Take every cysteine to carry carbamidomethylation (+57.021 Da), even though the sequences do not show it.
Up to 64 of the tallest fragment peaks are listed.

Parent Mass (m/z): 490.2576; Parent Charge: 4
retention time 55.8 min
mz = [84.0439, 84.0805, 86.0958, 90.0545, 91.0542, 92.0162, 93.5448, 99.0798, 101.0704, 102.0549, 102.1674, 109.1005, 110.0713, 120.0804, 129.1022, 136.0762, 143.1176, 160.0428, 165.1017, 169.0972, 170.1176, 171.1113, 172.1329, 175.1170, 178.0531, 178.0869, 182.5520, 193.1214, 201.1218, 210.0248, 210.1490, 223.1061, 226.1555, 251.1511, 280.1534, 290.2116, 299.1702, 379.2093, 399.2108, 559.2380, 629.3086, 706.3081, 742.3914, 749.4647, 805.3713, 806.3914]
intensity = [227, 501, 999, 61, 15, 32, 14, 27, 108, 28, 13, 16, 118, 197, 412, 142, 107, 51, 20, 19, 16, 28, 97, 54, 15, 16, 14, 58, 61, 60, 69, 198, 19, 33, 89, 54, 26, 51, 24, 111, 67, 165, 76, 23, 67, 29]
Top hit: SYLHQILQGIVFCHSR [strong]
Cleavages seen: 7 of 15
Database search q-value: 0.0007
Measured neutral mass: 1957.001 Da
Order not fixed by the main ion series: S1-Q5, L7-I10, H14-S15
Assignments: 175.1170 y1, 399.2108 y3, 559.2380 y4, 706.3081 y5, 805.3713 y6, 629.3086 b5, 742.3914 b6, 223.1061 a2, 143.1176 int(GI-CO), 171.1113 int(GI), 251.1511 int(LH), 299.1702 int(LQG), 379.2093 int(LHQ), 84.0439 immonium Q-NH3, 86.0958 immonium L/I, 101.0704 immonium Q, 110.0713 immonium H, 120.0804 immonium F, 136.0762 immonium Y

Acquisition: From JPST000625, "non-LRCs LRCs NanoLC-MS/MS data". The sample was taken from Mus musculus. The sample: material: neural progenitor cells (CD133+CD24–), lateral ganglionic eminence; genotype: Tet-on H2B-GFP transgenic; treatment: doxycycline pulse at E9.5; time: embryonic day 17.5. enzyme=trypsin. The instrument was Q Exactive.